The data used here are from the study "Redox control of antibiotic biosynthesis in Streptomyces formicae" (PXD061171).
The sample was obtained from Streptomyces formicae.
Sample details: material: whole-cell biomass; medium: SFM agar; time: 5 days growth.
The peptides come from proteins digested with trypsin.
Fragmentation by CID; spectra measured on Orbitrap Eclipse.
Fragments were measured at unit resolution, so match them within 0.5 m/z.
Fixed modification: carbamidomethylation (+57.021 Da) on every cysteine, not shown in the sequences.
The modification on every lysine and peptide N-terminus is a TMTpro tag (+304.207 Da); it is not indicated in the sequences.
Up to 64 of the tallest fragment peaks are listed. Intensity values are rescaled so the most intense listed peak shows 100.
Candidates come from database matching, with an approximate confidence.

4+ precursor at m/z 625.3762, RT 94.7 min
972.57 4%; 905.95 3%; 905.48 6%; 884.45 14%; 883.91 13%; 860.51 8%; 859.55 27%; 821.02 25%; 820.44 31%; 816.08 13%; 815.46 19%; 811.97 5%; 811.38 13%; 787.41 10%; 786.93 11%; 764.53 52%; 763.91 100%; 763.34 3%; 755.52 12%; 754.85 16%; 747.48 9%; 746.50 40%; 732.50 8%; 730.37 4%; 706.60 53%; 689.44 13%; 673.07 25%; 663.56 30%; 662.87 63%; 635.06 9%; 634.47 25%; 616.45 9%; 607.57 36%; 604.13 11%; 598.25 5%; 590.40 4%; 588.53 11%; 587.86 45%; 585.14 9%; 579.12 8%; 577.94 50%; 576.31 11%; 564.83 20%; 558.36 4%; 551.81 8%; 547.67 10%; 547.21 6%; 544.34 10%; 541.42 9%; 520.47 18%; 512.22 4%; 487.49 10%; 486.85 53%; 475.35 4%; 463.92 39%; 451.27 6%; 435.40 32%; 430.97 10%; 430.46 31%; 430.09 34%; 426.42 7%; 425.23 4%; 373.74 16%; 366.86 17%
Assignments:
  366.86 y4^2
  435.40 y5^2
  451.27 y1
  463.92 y6^2
  475.35 b2
  520.47 y7^2
  558.36 b3-H2O
  576.31 b3
  577.94 y8^2
  585.14 y14^3
  587.86 b9^2
  607.57 b10-H2O^2
  616.45 b10^2
  634.47 y9^2
  662.87 y10^2
  673.07 b11^2
  689.44 b4
  706.60 y11^2
  730.37 b12^2
  732.50 y4
  746.50 b5
  747.48 b5 M+1
  763.91 y12^2
  786.93 b13^2
  815.46 b14^2
  820.44 y13^2
  859.55 b6
  860.51 b6 M+1
  884.45 b15^2
  905.48 y15^2
  972.57 b7
Rank 1: GITIGILDSGIDLGHPALK, probability 99%
Elemental formula: C101[13C]14H194N24[15N]4O32; Calculated mass: 2497.4765 Da; Intensity explained: 61%; Bonds covered: 15 of 18; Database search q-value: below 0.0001; Protein's organism: Streptomyces formicae; Measured neutral mass: 2497.476 Da